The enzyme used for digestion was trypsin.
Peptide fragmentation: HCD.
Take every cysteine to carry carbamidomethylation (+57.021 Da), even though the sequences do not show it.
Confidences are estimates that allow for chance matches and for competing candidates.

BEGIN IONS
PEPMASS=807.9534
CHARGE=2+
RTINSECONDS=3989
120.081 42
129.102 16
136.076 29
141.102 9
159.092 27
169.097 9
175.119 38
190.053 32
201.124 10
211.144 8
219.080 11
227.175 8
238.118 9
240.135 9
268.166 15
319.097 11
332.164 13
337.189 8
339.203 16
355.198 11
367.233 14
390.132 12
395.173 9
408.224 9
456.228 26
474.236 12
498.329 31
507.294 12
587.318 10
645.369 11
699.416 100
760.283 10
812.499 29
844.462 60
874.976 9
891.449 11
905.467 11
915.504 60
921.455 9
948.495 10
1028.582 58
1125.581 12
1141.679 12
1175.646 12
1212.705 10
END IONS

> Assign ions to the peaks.
y1 175.119; b2 219.080; b3 332.164; b5-H2O 456.228; b5 474.236; b6 587.318; y6 645.369; y8 844.462; y9 915.504; y10 1028.582; b12-NH3 1125.581; y11 1141.679; y12 1212.705

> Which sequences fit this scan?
{"SMLAALIAAQATALNR": "secure, 99%"}

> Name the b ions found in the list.
b2, b3, b5 and b6.

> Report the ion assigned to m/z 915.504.
The peak at m/z 915.504 belongs to y9, i.e. the last 9 residues (AAQATALNR), charge 1+.